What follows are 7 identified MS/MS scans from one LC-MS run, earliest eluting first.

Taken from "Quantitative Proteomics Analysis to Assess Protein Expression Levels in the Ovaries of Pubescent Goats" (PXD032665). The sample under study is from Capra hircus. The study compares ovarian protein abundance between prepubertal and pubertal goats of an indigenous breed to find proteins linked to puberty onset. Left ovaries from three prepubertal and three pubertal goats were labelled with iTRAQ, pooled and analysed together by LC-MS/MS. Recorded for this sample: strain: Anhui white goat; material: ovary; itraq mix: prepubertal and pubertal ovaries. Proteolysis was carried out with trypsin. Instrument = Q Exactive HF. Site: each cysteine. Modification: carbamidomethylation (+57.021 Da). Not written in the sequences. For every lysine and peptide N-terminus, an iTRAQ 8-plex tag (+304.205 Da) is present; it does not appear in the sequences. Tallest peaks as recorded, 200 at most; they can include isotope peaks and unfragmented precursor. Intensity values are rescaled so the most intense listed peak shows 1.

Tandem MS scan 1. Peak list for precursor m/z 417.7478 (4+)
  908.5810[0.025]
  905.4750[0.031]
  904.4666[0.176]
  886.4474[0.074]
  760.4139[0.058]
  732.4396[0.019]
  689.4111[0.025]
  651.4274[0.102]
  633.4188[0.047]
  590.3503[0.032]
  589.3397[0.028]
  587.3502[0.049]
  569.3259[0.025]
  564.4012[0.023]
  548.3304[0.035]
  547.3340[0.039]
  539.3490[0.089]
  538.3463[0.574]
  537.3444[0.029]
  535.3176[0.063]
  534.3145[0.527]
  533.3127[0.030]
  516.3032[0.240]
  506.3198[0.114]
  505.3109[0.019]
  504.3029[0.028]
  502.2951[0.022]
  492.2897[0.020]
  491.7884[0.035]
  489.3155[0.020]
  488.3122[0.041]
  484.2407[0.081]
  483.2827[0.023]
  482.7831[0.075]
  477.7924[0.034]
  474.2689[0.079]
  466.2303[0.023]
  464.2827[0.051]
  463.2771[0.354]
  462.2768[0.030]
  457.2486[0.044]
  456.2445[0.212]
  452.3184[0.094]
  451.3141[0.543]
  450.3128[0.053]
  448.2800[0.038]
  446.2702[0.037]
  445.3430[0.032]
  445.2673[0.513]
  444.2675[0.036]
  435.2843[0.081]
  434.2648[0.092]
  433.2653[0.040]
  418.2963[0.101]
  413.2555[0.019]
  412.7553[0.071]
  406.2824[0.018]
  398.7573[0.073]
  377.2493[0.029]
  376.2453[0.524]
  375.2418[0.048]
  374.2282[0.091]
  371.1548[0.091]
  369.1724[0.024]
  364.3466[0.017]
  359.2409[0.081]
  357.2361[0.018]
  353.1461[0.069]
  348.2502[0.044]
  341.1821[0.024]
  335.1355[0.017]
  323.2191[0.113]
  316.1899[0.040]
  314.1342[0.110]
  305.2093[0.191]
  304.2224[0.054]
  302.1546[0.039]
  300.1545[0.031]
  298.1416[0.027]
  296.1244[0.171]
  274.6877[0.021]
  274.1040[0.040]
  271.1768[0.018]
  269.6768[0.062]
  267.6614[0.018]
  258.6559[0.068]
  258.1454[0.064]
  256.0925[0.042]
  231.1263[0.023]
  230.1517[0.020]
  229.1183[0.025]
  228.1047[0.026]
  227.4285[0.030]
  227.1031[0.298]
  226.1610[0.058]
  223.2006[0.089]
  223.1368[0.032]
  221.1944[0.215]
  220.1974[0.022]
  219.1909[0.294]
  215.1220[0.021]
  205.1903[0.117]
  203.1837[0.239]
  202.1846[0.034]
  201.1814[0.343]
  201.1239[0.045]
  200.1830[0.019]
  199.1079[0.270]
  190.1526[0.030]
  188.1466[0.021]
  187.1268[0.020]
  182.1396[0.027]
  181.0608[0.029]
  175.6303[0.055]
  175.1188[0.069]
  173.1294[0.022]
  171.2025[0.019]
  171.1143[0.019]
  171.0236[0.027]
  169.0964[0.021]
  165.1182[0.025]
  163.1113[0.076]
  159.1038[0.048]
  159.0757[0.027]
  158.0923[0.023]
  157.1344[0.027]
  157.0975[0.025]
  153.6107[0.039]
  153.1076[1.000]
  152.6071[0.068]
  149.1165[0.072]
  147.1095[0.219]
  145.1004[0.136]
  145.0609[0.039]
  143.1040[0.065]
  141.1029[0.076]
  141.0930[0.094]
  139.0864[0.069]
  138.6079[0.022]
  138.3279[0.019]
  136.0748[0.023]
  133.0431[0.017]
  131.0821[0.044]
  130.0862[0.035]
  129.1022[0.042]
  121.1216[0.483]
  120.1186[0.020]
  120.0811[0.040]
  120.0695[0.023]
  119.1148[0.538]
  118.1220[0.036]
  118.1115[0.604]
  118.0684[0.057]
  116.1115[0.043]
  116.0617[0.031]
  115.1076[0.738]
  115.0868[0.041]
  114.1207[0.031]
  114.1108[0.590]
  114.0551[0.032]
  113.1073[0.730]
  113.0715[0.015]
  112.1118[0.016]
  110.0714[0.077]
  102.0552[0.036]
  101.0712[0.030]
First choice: ASAPESGLLSK - near certain, 99%
Modified residues: only the fixed ones; Matched intensity: 53%; Bond coverage: 8 of 10
Fragment assignments:
102.0552 immonium E
113.1073 reporter ion
114.1108 reporter ion
114.1207 reporter ion
115.1076 reporter ion
116.1115 reporter ion
118.1115 reporter ion
118.1220 reporter ion
119.1148 reporter ion
120.1186 reporter ion
121.1216 reporter ion
226.1610 y1++
269.6768 y2++
296.1244 PES-H2O internal
305.2093 intact tag
314.1342 PES internal
348.2502 a1+
371.1548 PESG internal
376.2453 b1+
377.2493 b1+ isotope
435.2843 a2+
445.2673 b2-H2O+
446.2702 b2-H2O+ isotope
451.3141 y1+
452.3184 y1+ isotope
463.2771 b2+
464.2827 b2+ isotope
506.3198 a3+
516.3032 b3-H2O+
534.3145 b3+
535.3176 b3+ isotope
538.3463 y2+
539.3490 y2+ isotope
633.4188 y3-H2O+
651.4274 y3+
760.4139 b5+
886.4474 b7-H2O+
904.4666 b7+
905.4750 b7+ isotope

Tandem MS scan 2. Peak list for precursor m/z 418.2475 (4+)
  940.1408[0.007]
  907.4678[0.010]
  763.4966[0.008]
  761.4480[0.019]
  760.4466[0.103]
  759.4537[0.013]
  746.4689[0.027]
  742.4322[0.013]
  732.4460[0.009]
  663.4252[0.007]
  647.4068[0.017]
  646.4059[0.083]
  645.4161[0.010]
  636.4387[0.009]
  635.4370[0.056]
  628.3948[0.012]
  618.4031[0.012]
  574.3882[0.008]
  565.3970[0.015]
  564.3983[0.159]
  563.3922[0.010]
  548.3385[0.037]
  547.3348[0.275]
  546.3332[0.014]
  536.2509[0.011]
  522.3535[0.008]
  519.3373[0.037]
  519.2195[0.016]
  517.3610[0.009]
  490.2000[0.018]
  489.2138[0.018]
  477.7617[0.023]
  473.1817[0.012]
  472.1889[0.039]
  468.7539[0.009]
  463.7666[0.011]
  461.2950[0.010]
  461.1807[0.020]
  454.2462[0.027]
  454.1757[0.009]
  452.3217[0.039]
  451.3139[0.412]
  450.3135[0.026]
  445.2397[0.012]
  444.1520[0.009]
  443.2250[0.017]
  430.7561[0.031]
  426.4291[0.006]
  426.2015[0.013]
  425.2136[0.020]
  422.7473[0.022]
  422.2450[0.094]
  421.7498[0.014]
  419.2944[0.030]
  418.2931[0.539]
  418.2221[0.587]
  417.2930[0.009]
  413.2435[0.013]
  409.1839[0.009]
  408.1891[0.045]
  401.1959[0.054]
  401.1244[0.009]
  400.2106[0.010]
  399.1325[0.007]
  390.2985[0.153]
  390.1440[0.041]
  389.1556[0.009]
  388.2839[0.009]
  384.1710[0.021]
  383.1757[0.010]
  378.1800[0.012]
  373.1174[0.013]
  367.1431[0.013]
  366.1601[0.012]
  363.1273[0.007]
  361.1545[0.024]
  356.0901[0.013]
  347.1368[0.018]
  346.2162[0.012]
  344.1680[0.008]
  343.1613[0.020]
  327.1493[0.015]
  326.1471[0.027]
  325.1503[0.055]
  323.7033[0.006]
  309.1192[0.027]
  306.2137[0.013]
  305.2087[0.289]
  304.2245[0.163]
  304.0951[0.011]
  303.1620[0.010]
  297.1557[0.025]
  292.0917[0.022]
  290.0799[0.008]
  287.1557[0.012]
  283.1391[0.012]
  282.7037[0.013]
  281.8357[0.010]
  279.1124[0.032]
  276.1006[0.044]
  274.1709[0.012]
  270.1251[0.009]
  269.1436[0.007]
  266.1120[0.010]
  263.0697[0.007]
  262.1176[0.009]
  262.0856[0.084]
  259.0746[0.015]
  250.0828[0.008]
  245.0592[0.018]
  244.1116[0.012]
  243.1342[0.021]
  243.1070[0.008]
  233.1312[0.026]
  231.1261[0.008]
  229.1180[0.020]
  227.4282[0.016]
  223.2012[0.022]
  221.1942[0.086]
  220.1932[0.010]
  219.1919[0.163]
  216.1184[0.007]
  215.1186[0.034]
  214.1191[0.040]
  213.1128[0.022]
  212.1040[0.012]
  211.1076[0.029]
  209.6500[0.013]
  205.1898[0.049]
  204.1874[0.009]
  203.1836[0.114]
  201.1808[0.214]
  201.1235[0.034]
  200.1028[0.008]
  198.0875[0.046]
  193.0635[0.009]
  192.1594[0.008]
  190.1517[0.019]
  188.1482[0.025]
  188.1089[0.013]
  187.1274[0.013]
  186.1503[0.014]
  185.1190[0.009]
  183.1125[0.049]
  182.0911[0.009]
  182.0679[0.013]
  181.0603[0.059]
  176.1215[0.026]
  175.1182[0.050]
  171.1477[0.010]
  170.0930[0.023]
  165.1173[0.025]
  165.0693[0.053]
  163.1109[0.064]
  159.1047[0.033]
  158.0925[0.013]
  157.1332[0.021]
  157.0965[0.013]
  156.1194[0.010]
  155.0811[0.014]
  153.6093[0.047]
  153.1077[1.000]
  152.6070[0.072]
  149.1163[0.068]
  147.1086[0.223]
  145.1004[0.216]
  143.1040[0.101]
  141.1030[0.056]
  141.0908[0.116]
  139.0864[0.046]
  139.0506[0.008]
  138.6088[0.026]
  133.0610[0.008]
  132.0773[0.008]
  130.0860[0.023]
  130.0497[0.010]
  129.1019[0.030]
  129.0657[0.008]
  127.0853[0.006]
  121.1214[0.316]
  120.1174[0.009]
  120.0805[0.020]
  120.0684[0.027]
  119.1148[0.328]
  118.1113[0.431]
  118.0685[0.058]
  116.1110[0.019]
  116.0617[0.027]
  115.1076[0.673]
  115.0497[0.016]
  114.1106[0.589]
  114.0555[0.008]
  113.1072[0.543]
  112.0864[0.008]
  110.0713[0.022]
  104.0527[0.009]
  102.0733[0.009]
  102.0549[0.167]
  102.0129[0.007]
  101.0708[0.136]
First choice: LEVNM[Oxidation]QALK - near certain, 99%
Modified residues: oxidation on M5; Matched intensity: 45%; Bond coverage: 7 of 8
Fragment assignments:
101.0708 immonium Q
102.0549 immonium E
102.0733 immonium Q isotope
104.0527 immonium M
113.1072 reporter ion
114.1106 reporter ion
115.1076 reporter ion
116.1110 reporter ion
118.1113 reporter ion
119.1148 reporter ion
120.1174 reporter ion
121.1214 reporter ion
282.7037 y2++
305.2087 intact tag
306.2137 intact tag isotope
325.1503 EVN-H2O internal
343.1613 EVN internal
344.1680 EVN internal isotope
347.1368 M[Oxidation]QA internal
361.1545 VNM[Oxidation] internal
390.1440 NM[Oxidation]Q internal
390.2985 a1+
451.3139 y1+
452.3217 y1+ isotope
461.1807 NM[Oxidation]QA internal
489.2138 VNM[Oxidation]Q internal
519.3373 a2+
547.3348 b2+
548.3385 b2+ isotope
564.3983 y2+
565.3970 y2+ isotope
618.4031 a3+
628.3948 b3-H2O+
635.4370 y3+
636.4387 y3+ isotope
646.4059 b3+
647.4068 b3+ isotope
742.4322 b4-H2O+
746.4689 y4-NH3+
760.4466 b4+
761.4480 b4+ isotope
763.4966 y4+

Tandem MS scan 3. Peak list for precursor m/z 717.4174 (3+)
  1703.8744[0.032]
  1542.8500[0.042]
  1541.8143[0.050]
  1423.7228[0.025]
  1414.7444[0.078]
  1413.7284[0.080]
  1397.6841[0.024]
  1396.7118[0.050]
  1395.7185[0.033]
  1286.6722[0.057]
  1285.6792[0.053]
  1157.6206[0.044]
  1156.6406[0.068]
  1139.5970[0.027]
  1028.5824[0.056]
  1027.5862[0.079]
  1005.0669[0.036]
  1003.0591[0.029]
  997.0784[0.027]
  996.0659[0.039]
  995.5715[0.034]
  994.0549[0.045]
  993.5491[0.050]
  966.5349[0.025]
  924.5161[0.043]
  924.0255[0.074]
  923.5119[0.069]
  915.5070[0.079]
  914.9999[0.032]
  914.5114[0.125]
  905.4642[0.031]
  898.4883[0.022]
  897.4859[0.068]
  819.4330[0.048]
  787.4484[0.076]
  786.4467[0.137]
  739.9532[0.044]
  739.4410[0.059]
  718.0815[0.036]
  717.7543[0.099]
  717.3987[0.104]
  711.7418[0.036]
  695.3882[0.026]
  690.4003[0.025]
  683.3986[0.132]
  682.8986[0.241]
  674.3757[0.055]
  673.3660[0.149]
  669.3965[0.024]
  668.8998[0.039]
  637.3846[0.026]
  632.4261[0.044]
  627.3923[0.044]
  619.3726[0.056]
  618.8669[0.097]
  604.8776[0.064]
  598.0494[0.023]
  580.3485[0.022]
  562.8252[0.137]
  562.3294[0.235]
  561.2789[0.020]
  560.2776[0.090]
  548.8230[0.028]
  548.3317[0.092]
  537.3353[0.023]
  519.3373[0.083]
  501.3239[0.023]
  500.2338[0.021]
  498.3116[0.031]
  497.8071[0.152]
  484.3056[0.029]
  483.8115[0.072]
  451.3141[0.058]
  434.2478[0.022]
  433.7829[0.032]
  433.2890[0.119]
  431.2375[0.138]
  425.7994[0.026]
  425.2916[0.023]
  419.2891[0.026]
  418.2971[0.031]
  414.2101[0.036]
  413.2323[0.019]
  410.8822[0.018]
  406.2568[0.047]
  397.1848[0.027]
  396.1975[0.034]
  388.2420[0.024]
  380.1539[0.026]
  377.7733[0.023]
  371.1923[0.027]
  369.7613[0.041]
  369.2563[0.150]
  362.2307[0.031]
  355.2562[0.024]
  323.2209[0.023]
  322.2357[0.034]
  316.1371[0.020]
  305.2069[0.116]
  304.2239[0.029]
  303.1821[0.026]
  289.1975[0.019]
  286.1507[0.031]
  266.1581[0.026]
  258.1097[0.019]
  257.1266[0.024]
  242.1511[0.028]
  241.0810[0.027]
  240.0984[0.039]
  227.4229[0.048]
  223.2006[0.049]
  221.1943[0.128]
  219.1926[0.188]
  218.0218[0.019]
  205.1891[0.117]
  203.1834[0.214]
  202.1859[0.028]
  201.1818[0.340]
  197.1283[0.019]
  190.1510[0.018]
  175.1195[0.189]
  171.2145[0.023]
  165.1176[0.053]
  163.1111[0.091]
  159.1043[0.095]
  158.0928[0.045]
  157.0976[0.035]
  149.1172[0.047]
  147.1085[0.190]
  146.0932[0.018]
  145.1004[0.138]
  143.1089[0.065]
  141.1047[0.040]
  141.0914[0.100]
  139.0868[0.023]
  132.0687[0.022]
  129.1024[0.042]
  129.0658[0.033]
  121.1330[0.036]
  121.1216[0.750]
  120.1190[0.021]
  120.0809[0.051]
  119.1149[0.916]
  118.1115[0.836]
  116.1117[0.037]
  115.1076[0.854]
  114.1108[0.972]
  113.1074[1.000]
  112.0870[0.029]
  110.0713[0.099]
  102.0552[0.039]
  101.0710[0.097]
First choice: KQEELQLLEQQR - near certain, 99%
Modified residues: only the fixed ones; Matched intensity: 62%; Bond coverage: 11 of 11
Fragment assignments:
101.0710 immonium Q
102.0552 immonium E
112.0870 immonium R-NH3
113.1074 reporter ion
114.1108 reporter ion
115.1076 reporter ion
116.1117 reporter ion
118.1115 reporter ion
119.1149 reporter ion
120.1190 reporter ion
121.1216 reporter ion
158.0928 y1-NH3+
175.1195 y1+
286.1507 y2-NH3+
303.1821 y2+
369.2563 b1++
369.7613 b1++ isotope
371.1923 ELQ internal
414.2101 y3-NH3+
431.2375 y3+
433.2890 b2++
497.8071 b3++
498.3116 b3++ isotope
500.2338 QEEL internal
560.2776 y4+
561.2789 y4+ isotope
562.3294 b4++
618.8669 b5++
619.3726 b5++ isotope
673.3660 y5+
674.3757 y5+ isotope
682.8986 b6++
683.3986 b6++ isotope
711.7418 precursor-NH3+++
739.4410 b7++
786.4467 y6+
787.4484 y6+ isotope
897.4859 y7-NH3+
898.4883 y7-NH3+ isotope
914.5114 y7+
915.5070 y7+ isotope
1027.5862 y8+
1028.5824 y8+ isotope
1139.5970 y9-NH3+
1156.6406 y9+
1285.6792 y10+
1286.6722 y10+ isotope
1395.7185 y11-H2O+
1396.7118 y11-NH3+
1413.7284 y11+

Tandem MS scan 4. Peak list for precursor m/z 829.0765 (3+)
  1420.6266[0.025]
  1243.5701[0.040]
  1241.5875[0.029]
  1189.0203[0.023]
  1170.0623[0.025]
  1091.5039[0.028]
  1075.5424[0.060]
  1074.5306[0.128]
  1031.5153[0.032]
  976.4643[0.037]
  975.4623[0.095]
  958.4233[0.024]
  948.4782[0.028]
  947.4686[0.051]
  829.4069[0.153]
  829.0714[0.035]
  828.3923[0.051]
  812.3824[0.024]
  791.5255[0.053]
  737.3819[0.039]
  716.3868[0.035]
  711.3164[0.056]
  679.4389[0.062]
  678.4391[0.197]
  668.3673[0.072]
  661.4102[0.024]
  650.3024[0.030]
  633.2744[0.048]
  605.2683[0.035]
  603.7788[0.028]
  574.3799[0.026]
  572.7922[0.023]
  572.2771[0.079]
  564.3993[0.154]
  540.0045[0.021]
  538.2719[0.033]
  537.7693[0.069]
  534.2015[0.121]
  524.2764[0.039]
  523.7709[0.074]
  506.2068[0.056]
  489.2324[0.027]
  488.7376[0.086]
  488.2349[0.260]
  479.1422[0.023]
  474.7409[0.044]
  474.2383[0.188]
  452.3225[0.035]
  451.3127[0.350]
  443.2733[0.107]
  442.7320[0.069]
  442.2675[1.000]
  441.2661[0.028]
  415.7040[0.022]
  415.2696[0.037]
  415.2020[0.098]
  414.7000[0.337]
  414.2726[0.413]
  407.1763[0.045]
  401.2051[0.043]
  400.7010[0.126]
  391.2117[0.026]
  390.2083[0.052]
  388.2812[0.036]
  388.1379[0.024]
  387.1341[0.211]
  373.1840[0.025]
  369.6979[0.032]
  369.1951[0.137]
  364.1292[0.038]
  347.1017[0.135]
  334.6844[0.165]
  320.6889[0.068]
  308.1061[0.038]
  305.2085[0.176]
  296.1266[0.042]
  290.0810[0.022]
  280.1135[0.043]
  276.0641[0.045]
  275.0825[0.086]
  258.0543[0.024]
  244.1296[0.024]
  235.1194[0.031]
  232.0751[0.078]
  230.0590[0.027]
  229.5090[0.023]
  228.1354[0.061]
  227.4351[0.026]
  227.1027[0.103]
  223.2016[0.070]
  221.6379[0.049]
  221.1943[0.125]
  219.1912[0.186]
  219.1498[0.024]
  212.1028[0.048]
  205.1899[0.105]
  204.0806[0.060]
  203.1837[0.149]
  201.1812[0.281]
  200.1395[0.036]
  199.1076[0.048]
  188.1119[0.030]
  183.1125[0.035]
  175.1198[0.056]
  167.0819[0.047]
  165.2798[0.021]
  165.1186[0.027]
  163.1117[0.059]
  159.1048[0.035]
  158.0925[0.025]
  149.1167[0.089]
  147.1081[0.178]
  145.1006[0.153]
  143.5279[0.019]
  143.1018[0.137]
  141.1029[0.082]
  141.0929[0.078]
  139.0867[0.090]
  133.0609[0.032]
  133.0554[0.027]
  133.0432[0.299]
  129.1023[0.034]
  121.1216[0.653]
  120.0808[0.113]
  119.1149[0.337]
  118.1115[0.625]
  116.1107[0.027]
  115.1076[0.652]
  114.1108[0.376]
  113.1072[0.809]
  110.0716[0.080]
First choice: HPECFVCADCNLNLK - near certain, 99%
Modified residues: only the fixed ones; Matched intensity: 62%; Bond coverage: 10 of 14
Fragment assignments:
110.0716 immonium H
113.1072 reporter ion
114.1108 reporter ion
115.1076 reporter ion
116.1107 reporter ion
118.1115 reporter ion
119.1149 reporter ion
121.1216 reporter ion
133.0432 immonium C(cam)
221.6379 b1++
305.2085 intact tag
334.6844 b3++
347.1017 CAD internal
387.1341 PEC internal
388.1379 PEC internal isotope
414.2726 a1+
414.7000 b4++
415.2020 b4++ isotope
415.7040 b4++ 2nd isotope
442.2675 b1+
443.2733 b1+ isotope
451.3127 y1+
488.2349 b5++
488.7376 b5++ isotope
534.2015 PECF internal
537.7693 b6++
538.2719 b6++ isotope
564.3993 y2+
661.4102 y3-NH3+
668.3673 b3+
678.4391 y3+
679.4389 y3+ isotope
791.5255 y4+
829.0714 precursor+++
947.4686 a5+
948.4782 a5+ isotope
975.4623 b5+
976.4643 b5+ isotope
1074.5306 b6+
1075.5424 b6+ isotope
1420.6266 b9+

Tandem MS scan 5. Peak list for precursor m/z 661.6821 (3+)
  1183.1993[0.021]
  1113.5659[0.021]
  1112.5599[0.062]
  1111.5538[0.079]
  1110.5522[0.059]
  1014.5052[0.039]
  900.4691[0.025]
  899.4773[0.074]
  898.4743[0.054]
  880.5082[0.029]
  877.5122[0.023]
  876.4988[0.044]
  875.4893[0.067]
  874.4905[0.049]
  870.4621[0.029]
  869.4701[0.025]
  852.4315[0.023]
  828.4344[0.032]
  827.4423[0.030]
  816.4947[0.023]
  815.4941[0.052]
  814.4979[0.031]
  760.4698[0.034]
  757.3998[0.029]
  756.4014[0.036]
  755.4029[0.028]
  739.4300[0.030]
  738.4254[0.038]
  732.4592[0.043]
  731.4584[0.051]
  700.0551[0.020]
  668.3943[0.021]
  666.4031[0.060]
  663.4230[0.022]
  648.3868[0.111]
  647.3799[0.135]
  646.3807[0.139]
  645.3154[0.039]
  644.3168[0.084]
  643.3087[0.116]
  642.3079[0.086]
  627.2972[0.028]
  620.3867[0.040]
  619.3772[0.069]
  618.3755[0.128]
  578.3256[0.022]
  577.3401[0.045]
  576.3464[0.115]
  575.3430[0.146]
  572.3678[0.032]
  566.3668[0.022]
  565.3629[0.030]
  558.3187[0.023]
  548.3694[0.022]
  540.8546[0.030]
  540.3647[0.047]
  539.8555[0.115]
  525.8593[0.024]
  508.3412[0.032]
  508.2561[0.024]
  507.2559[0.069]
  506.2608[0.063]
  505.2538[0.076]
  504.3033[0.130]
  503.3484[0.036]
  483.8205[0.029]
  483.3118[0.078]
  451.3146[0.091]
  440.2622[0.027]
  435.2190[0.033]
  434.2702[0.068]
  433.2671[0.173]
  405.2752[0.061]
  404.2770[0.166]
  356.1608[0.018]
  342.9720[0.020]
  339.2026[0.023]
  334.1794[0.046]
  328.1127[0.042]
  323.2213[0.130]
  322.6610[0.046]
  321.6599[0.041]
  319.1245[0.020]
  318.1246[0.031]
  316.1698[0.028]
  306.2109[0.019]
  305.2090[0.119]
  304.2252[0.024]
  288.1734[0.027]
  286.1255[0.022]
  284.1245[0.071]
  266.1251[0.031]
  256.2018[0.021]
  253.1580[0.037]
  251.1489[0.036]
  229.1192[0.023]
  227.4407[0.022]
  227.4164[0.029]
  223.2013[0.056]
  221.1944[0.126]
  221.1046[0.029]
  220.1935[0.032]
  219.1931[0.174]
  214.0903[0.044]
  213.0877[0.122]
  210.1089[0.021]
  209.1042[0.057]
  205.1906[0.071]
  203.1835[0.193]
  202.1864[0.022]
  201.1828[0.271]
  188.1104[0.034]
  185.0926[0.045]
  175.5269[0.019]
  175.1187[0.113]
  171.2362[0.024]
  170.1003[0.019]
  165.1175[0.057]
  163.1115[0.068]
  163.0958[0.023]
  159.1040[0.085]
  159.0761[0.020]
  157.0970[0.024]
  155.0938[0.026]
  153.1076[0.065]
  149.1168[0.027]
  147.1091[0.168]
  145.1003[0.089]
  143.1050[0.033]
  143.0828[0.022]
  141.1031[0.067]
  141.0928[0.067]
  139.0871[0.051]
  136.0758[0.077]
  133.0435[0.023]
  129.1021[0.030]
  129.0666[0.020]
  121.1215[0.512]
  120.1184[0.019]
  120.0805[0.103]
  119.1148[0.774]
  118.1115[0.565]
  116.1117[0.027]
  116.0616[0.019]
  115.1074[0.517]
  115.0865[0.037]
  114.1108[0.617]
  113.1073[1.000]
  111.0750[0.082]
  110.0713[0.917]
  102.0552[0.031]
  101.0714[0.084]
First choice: QAAAIDPDAALHAVCR - near certain, 99%
Modified residues: only the fixed ones; Matched intensity: 52%; Bond coverage: 9 of 15
Fragment assignments:
101.0714 immonium Q
110.0713 immonium H
111.0750 immonium H isotope
113.1073 reporter ion
114.1108 reporter ion
115.1074 reporter ion
116.1117 reporter ion
118.1115 reporter ion
119.1148 reporter ion
120.1184 reporter ion
121.1215 reporter ion
133.0435 immonium C(cam)
175.1187 y1+
284.1245 PDA internal
305.2090 intact tag
306.2109 intact tag isotope
318.1246 y2-NH3+
321.6599 y5++
328.1127 DPD internal
405.2752 a1+
433.2671 b1+
434.2702 b1+ isotope
504.3033 b2+
505.2538 y4+
558.3187 b3-NH3+
575.3430 b3+
576.3464 b3+ isotope
642.3079 y5+
646.3807 b4+
755.4029 y6+
874.4905 b6+
Apparently also in the isolation window: VVDLM[Oxidation]VHMASKE (3+), giving b2+ 503.3484, b3+ 618.3755, b4+ 731.4584, y4+ 738.4254, y5+ 869.4701

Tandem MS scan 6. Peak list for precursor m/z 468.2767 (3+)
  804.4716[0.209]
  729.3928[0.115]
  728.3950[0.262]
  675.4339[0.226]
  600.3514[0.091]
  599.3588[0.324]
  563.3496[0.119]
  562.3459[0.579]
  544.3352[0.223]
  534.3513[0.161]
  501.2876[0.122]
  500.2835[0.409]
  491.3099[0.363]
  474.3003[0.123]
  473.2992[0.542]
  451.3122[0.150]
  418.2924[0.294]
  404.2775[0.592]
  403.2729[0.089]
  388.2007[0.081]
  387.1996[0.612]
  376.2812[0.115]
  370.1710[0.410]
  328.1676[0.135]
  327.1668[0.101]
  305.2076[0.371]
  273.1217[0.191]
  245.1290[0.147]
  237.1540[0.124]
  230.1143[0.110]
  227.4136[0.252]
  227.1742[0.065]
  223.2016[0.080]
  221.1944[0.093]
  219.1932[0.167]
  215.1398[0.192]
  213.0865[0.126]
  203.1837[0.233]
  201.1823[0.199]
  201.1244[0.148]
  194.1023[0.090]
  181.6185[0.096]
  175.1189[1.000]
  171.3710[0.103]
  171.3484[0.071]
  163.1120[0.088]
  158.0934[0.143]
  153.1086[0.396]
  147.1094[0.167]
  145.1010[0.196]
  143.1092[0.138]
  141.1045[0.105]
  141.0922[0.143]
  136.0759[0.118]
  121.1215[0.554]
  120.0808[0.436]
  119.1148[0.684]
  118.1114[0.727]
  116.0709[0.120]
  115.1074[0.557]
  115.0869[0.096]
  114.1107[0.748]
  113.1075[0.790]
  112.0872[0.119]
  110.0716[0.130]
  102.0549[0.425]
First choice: VSALEVLPDR - near certain, 99%
Modified residues: only the fixed ones; Matched intensity: 68%; Bond coverage: 8 of 9
Fragment assignments:
102.0549 immonium E
112.0872 immonium R-NH3
113.1075 reporter ion
114.1107 reporter ion
115.1074 reporter ion
118.1114 reporter ion
119.1148 reporter ion
121.1215 reporter ion
158.0934 y1-NH3+
175.1189 y1+
194.1023 y3++
213.0865 PD internal
273.1217 y2-NH3+
370.1710 y3-NH3+
376.2812 a1+
387.1996 y3+
388.2007 y3+ isotope
404.2775 b1+
473.2992 b2-H2O+
474.3003 b2-H2O+ isotope
491.3099 b2+
500.2835 y4+
501.2876 y4+ isotope
534.3513 a3+
544.3352 b3-H2O+
562.3459 b3+
563.3496 b3+ isotope
599.3588 y5+
675.4339 b4+
728.3950 y6+
729.3928 y6+ isotope
804.4716 b5+

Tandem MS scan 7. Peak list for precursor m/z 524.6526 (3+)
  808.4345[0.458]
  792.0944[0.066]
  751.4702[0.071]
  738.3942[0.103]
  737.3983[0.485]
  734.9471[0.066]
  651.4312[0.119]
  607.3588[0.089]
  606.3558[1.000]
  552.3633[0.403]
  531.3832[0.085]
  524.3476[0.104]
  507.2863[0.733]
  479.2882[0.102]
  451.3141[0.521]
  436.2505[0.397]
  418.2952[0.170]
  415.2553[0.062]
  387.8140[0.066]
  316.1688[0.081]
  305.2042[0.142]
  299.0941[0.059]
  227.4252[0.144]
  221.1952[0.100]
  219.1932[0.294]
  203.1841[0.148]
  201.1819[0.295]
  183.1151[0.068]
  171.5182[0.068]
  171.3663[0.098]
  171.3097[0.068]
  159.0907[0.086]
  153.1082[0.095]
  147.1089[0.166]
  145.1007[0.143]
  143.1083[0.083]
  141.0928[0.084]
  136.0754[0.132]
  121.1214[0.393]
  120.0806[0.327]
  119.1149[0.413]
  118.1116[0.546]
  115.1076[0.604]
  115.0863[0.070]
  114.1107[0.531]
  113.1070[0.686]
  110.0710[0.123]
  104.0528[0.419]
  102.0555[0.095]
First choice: MAVMALVTK - near certain, 99%
Modified residues: only the fixed ones; Matched intensity: 68%; Bond coverage: 8 of 8
Fragment assignments:
104.0528 immonium M
113.1070 reporter ion
114.1107 reporter ion
115.1076 reporter ion
118.1116 reporter ion
119.1149 reporter ion
121.1214 reporter ion
316.1688 MAL internal
436.2505 b1+
451.3141 y1+
479.2882 a2+
507.2863 b2+
552.3633 y2+
606.3558 b3+
607.3588 b3+ isotope
651.4312 y3+
737.3983 b4+
808.4345 b5+